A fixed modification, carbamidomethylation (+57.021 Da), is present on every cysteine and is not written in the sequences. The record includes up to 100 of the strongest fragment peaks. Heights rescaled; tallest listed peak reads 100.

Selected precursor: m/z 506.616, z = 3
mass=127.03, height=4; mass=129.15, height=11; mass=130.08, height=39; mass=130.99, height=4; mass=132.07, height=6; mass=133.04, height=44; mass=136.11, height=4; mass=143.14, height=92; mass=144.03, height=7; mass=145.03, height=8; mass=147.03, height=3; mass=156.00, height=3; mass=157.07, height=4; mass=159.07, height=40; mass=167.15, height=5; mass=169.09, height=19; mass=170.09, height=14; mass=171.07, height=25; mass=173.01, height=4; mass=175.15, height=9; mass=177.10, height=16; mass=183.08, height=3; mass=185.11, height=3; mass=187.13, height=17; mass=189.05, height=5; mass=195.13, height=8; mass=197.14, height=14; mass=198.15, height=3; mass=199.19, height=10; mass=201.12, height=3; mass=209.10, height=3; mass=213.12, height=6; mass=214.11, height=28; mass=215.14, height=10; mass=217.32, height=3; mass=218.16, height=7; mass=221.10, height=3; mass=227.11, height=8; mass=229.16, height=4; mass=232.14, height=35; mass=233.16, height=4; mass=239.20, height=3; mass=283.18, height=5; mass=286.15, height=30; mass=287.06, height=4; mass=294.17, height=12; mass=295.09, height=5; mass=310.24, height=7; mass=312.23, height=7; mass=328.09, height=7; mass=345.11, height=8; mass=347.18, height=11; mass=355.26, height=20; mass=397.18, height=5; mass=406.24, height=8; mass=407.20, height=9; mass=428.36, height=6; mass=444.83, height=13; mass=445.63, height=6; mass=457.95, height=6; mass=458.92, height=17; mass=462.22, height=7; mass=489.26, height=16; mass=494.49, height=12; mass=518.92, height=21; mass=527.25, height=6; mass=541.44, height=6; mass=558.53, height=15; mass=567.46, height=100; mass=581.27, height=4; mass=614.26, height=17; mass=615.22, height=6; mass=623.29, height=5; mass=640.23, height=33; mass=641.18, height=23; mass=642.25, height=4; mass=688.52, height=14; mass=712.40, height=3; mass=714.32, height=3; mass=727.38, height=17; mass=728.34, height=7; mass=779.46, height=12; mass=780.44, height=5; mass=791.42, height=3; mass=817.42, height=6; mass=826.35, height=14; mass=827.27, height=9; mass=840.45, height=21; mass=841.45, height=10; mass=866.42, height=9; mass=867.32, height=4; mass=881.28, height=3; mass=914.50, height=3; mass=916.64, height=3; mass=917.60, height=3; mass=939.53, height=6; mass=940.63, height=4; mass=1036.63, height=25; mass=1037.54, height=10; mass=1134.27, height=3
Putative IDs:
#1 GLDVPPVLLSGDHAK - 99%
Modifications: none
Elemental formula: C68H112N18O21
Monoisotopic mass: 1516.8249 Da
Explained intensity: 42%
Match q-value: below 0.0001
Protein: tRNA (guanine-N(1)-)-methyltransferase (trmD, A0QV40)
Organism: Mycolicibacterium smegmatis
Observed mass: 1516.826 Da
Stretches of unproven order: G1-L2, G11-D12
Peak assignments:
m/z 567.46: y11^2+
m/z 143.14: a2
m/z 130.08: y1-17
m/z 286.15: b3
m/z 1036.63: y10
m/z 171.07: b2
m/z 518.92: y10^2+
m/z 840.45: y8
m/z 355.26: y3
m/z 727.38: y7
m/z 614.26: y6
m/z 558.53: y11-18^2+
m/z 129.15: y1-18
m/z 1037.54: y10 13C
m/z 841.45: y8 13C
m/z 728.34: y7 13C
m/z 218.16: y2
m/z 615.22: y6 13C
m/z 527.25: y5
m/z 939.53: y9
m/z 940.63: y9 13C
m/z 791.42: b8
m/z 201.12: y2-17
m/z 147.03: y1

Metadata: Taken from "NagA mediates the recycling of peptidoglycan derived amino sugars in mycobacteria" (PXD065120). The sample is from Mycolicibacterium smegmatis. Experimental condition: material: whole cells; medium: Middlebrook 7H9; time: mid-exponential phase (OD600 0.8); genotype: nagA deletion mutant. Peptides were generated by digestion with trypsin. The mass spectrometer was Orbitrap Fusion. Fragment m/z values are accurate only to about 0.5.